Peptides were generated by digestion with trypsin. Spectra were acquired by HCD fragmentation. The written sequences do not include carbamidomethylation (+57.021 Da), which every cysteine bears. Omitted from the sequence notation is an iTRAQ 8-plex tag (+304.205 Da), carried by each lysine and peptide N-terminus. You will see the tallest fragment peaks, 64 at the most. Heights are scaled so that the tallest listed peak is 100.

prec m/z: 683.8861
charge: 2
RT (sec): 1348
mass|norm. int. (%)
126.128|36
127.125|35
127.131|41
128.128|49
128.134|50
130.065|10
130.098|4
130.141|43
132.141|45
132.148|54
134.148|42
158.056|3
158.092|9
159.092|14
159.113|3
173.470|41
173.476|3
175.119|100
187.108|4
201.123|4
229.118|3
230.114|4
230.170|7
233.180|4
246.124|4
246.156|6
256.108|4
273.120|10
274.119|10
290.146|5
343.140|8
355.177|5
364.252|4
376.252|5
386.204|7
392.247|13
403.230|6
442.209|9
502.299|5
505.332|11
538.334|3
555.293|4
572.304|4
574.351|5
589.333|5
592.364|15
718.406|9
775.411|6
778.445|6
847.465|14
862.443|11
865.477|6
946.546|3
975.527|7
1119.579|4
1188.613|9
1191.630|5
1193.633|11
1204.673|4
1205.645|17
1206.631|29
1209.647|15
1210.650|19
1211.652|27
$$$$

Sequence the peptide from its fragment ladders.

The neutral mass calculated from the precursor m/z 683.8861 and charge 2+ is 1365.758 Da.

The y ions, taken from the C-terminus, build up from water plus a proton (19.018):
y1 175.119: +156.101 = R
y2 290.146: +115.027 = D
y3 403.230: +113.084 = L/I
y4 502.299: +99.069 = V
y5 589.333: +87.034 = S
y6 775.411: +186.078 = W
y7 862.443: +87.032 = S
y8 975.527: +113.084 = L/I
From the last y ion to the intact peptide (MH+): 391.24 = S with the terminal +304.21

Beginning at a proton (1.007), read the b ions from the N-terminus:
b1 392.247: +391.240 = S with the terminal +304.21
b2 505.332: +113.085 = L/I
b3 592.364: +87.032 = S
b4 778.445: +186.081 = W
b5 865.477: +87.032 = S

It matches SISWSVIDR, which is 1365.756 Da by calculation. These steps cannot tell L from I.

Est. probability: 0.99
Peaks accounted for:
y1: 175.119
y2: 290.146
y3: 403.230
y4: 502.299
y5: 589.333
y6: 775.411
y7: 862.443
y8: 975.527
b1: 392.247
b2: 505.332
b3: 592.364
b4: 778.445
b5: 865.477
y1-NH3: 158.092
y2-NH3: 273.120
y3-NH3: 386.204
y5-NH3: 572.304
b3-H2O: 574.351
b5-H2O: 847.465
b6-H2O: 946.546
a1: 364.252
imm. W: 159.092